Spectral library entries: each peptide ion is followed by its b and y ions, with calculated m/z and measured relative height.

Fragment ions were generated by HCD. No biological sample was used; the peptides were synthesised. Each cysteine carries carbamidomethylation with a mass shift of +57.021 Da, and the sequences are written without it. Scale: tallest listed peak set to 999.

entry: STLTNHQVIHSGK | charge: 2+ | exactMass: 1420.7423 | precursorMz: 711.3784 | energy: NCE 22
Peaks
204.134(280) "y2"
291.166(999) "y3"
428.225(769) "y4"
510.273(350) "y9++"
541.309(629) "y5"
560.797(689) "y10++"
609.815(619) "b11++"
617.339(949) "y11++"
638.326(490) "b12++"
640.378(230) "y6"
654.321(340) "b6"
768.436(380) "y7"
782.379(300) "b7"
881.448(490) "b8"
905.495(400) "y8"
994.532(789) "b9"
1019.538(300) "y9"
1131.591(859) "b10"
1218.623(230) "b11"
END

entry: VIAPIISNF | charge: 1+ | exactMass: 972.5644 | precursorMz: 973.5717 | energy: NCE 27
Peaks
213.160(60) "b2"
280.129(60) "y2"
284.197(90) "b3"
367.161(50) "y3"
381.250(160) "b4"
480.245(140) "y4"
494.334(410) "b5"
607.418(270) "b6"
690.382(999) "y6"
694.450(70) "b7"
761.419(310) "y7"
808.493(30) "b8"
END

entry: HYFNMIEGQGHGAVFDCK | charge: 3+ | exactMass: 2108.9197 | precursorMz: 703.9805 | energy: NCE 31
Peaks
147.113(150) "y1"
301.130(869) "b2"
307.143(999) "y2"
403.686(30) "b6++"
422.170(150) "y3"
448.198(90) "b3"
467.216(110) "y8++"
468.208(30) "b7++"
495.727(40) "y9++"
562.241(190) "b4"
569.239(210) "y4"
588.267(100) "y11++"
589.258(30) "b10++"
652.788(50) "y12++"
657.788(70) "b11++"
668.307(110) "y5"
686.299(160) "b12++"
693.281(300) "b5"
709.330(60) "y13++"
721.817(170) "b13++"
739.344(80) "y6"
771.351(120) "b14++"
774.850(50) "y14++"
796.366(370) "y7"
806.365(140) "b6"
831.872(70) "y15++"
844.886(20) "b15++"
902.399(120) "b16++"
905.406(130) "y16++"
933.425(100) "y8"
935.408(100) "b7"
982.414(10) "b17++"
986.938(60) "y17++"
990.446(150) "y9"
992.429(50) "b8"
1118.505(20) "y10"
1120.488(50) "b9"
1175.526(150) "y11"
1177.510(90) "b10"
1304.569(130) "y12"
1417.653(50) "y13"
1548.693(20) "y14"
END

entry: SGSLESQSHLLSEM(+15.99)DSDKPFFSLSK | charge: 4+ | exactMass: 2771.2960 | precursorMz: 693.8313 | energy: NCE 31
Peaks
145.061(886) "b2"
147.113(281) "y1"
232.093(844) "b3"
234.145(647) "y2"
345.177(70) "b4"
347.229(127) "y3"
413.229(155) "y7++"
434.261(239) "y4"
457.204(42) "b9++"
474.219(70) "b5"
477.276(253) "y8++"
513.746(28) "b10++"
534.790(28) "y9++"
545.252(42) "y14+++"
578.306(225) "y10++"
581.329(155) "y5"
635.819(84) "y11++"
682.309(211) "b19+++"
695.338(113) "y18+++"
709.337(169) "y12++"
728.398(84) "y6"
738.025(70) "y19+++"
767.035(746) "y20+++"
773.858(56) "y13++"
810.049(943) "y21+++"
817.374(352) "y14++"
825.451(999) "y7"
847.744(324) "y22+++"
873.916(380) "y15++"
876.755(253) "y23+++"
895.762(141) "y24+++"
913.401(14) "b9"
930.458(267) "y16++"
953.545(127) "y8"
998.988(155) "y17++"
1042.504(183) "y18++"
1068.572(98) "y9"
1106.533(42) "y19++"
1139.569(28) "b11"
1150.049(84) "y20++"
1155.604(56) "y10"
1214.570(42) "y21++"
1270.631(70) "y11"
1633.741(28) "y14"
END

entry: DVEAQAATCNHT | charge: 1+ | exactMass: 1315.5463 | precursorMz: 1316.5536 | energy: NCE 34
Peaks
215.103(410) "b2"
257.124(809) "y2"
344.145(679) "b3"
371.167(500) "y3"
415.182(599) "b4"
531.198(999) "y4"
543.241(300) "b5"
614.278(749) "b6"
632.246(899) "y5"
685.315(350) "b7"
703.283(899) "y6"
774.320(609) "y7"
973.416(360) "y9"
1197.495(300) "b11"
END

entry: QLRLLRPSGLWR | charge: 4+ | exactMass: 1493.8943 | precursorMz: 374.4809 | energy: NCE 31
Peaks
175.119(310) "y1"
237.645(20) "y3++"
242.150(20) "b2"
358.198(50) "y6++"
361.198(999) "y2"
418.591(50) "y10+++"
436.248(80) "y7++"
456.286(260) "y11+++"
474.282(210) "y3"
492.791(140) "y8++"
511.317(70) "b9++"
531.304(100) "y4"
549.333(120) "y9++"
567.859(30) "b10++"
618.336(80) "y5"
624.419(30) "b5"
715.389(160) "y6"
END

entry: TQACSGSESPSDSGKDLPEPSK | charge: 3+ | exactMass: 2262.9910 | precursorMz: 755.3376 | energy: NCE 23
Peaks
230.114(519) "b2"
301.151(180) "b3"
331.198(70) "y3"
461.181(60) "b4"
529.280(20) "y10++"
548.213(20) "b5"
557.293(40) "y5"
670.377(30) "y6"
678.836(70) "y13++"
722.352(100) "y14++"
786.873(40) "y15++"
797.818(10) "b16++"
821.309(10) "b8"
830.389(60) "y16++"
858.900(200) "y17++"
902.416(340) "y18++"
967.408(10) "b19++"
982.431(360) "y19++"
1017.950(999) "y20++"
1057.552(20) "y10"
1356.664(20) "y13"
1443.696(10) "y14"
END

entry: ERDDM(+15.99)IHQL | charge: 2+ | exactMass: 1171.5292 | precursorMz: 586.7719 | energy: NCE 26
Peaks
260.160(226) "y2"
397.219(193) "y3"
401.178(32) "b3"
457.195(387) "b7++"
516.205(97) "b4"
521.225(999) "b8++"
522.251(129) "y8++"
663.240(64) "b5"
776.324(226) "b6"
913.383(580) "b7"
END

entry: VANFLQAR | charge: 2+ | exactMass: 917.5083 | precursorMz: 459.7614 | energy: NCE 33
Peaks
171.113(330) "b2"
175.119(200) "y1"
246.156(100) "y2"
285.156(140) "b3"
317.687(10) "y5++"
374.215(330) "y3"
432.224(20) "b4"
487.299(589) "y4"
634.367(460) "y5"
748.410(999) "y6"
819.447(599) "y7"
END

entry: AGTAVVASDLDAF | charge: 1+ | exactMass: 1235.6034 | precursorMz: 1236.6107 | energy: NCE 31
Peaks
230.114(100) "b3"
301.151(480) "b4"
352.150(30) "y3"
400.219(999) "b5"
499.287(420) "b6"
570.325(230) "b7"
580.261(20) "y5"
657.357(60) "b8"
738.330(30) "y7"
772.384(150) "b9"
837.399(20) "y8"
885.468(40) "b10"
1000.495(50) "b11"
END

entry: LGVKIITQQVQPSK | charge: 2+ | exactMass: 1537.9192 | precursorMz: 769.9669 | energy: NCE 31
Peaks
147.113(121) "y1"
171.113(34) "b2"
234.145(103) "y2"
270.181(69) "b3"
331.198(999) "y3"
398.276(241) "b4"
459.256(138) "y4"
491.308(52) "b9++"
511.360(431) "b5"
540.842(34) "b10++"
558.325(86) "y5"
624.444(258) "b6"
635.380(327) "y11++"
684.914(86) "y12++"
686.383(69) "y6"
713.425(86) "y13++"
725.492(69) "b7"
814.442(103) "y7"
853.551(86) "b8"
915.489(500) "y8"
981.609(103) "b9"
1028.573(620) "y9"
1080.678(138) "b10"
1141.658(465) "y10"
1208.736(310) "b11"
1269.753(69) "y11"
END